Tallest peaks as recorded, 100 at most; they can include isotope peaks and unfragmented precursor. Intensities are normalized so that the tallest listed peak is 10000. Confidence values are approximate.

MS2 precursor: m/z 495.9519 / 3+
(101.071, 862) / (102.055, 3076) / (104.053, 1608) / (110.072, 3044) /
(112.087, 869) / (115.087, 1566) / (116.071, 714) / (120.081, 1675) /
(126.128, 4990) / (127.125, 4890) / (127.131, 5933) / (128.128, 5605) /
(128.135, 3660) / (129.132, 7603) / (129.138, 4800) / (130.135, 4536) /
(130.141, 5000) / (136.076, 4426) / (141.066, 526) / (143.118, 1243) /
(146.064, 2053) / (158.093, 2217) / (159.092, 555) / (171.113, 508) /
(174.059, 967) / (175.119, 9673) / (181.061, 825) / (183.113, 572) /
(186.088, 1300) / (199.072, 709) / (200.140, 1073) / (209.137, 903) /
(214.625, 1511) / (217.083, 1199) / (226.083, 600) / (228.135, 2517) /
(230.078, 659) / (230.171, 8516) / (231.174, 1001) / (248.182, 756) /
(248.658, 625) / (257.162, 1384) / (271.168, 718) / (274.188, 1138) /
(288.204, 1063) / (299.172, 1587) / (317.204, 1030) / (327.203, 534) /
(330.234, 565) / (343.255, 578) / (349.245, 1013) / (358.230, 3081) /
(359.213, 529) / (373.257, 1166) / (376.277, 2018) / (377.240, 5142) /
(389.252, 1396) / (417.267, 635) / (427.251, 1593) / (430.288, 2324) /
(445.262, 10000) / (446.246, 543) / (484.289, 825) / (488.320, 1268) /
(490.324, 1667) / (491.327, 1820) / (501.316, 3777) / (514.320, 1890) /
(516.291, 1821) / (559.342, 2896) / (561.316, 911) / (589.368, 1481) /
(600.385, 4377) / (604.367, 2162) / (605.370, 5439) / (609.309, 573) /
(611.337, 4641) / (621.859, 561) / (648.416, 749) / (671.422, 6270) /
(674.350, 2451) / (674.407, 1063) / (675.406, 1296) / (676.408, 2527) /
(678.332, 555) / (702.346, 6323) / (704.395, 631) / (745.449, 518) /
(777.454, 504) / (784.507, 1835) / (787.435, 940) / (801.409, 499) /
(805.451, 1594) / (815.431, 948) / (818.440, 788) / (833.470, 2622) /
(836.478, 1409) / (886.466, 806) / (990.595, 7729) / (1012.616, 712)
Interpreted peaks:
m/z 101.071: immonium Q
m/z 112.087: immonium R-NH3
m/z 126.128: reporter ion
m/z 127.125: reporter ion
m/z 127.131: reporter ion
m/z 128.128: reporter ion
m/z 128.135: reporter ion
m/z 129.132: reporter ion
m/z 129.138: reporter ion
m/z 130.135: reporter ion
m/z 130.141: reporter ion
m/z 158.093: y1-NH3
m/z 175.119: y1
m/z 230.171: intact tag
m/z 231.174: intact tag isotope
m/z 257.162: y2-NH3
m/z 274.188: y2
m/z 299.172: internal-AVQ
m/z 327.203: internal-VQV
m/z 330.234: a1
m/z 358.230: b1
m/z 373.257: y3
m/z 417.267: a2
m/z 427.251: b2-H2O
m/z 445.262: b2
m/z 484.289: y4-NH3
m/z 501.316: y4
m/z 514.320: a3
m/z 600.385: y5
m/z 671.422: y6
m/z 674.350: a4
m/z 702.346: b4
m/z 784.507: y7
m/z 787.435: a5
m/z 815.431: b5
m/z 886.466: b6
Putative peptide: (tmt)-QSPC(cam)IAVQVVR
Match confidence: confident, 99%
Calculated mass: 1484.8336 Da
Bonds covered: 9 of 10
Source protein: DNA polymerase alpha subunit B (POLA2, Q14181)
Protein's organism: Homo sapiens
Residues the ladder does not order: P3-C4

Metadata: The sample was sourced from Homo sapiens. The sample: strain: iPSC line with NKX2-1 GFP and SFTPC tdTomato reporters; material: iPSC-derived alveolar epithelial type 2 cells; genotype: doxycycline-inducible KRAS G12D in AAVS1; extract: whole proteome; tmt mix: doxycycline vs vehicle. The digest was prepared with trypsin. Acquired on Q Exactive HF-X. Fragment m/z values are singly charged equivalents where a charge could be assigned, and as recorded otherwise.